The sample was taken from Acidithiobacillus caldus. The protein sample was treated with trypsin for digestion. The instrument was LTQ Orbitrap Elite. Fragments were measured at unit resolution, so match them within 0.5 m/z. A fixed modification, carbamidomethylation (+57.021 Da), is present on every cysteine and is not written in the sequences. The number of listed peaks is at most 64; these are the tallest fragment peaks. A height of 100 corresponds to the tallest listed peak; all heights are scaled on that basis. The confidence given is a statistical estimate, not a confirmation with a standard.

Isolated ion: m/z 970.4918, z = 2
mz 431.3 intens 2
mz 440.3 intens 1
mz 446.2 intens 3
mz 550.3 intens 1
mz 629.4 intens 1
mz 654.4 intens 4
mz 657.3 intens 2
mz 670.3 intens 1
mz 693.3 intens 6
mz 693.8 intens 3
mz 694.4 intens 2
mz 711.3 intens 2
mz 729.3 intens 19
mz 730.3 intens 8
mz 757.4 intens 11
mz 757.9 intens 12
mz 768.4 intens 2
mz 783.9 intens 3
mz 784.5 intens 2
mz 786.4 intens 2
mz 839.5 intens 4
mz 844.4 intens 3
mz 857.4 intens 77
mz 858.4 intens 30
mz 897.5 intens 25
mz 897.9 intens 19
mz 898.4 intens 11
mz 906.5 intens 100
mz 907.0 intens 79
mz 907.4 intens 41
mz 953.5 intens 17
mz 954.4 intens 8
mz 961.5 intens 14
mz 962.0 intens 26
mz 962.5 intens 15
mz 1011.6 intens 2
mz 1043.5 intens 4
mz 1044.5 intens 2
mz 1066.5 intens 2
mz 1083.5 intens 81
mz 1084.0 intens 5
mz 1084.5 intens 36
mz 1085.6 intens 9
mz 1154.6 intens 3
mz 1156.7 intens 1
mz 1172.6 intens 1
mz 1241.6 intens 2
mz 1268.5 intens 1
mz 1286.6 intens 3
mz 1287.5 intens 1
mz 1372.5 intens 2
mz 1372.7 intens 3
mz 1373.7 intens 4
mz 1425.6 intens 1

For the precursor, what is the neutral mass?
Neutral mass: 1938.969 Da; formula: (m/z − 1.00728) × 2.

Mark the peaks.
1083.5 = b10, 857.4 = y8, 858.4 = y8+i, 897.5 = b8, 897.9 = b17^2, 961.5 = prec-H2O^2, 757.4 = y14^2, 839.5 = y8-H2O, 654.4 = b6, 1043.5 = y10, 1154.6 = b11, 1372.7 = b13, 783.9 = b15^2, 1286.6 = y12, 1044.5 = y10+i, 1066.5 = b10-NH3, 1241.6 = b12, 786.4 = y7, 431.3 = y4, 1287.5 = y12+i

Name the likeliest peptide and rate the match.
ALIEARNEADASMHGARK, almost certain

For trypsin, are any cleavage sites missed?
Cleavage did not occur after R6 and R17; the total is 2.

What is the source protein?
Chaperone protein DnaK (dnaK, A0A1E7YMD0), residues 531 to 548.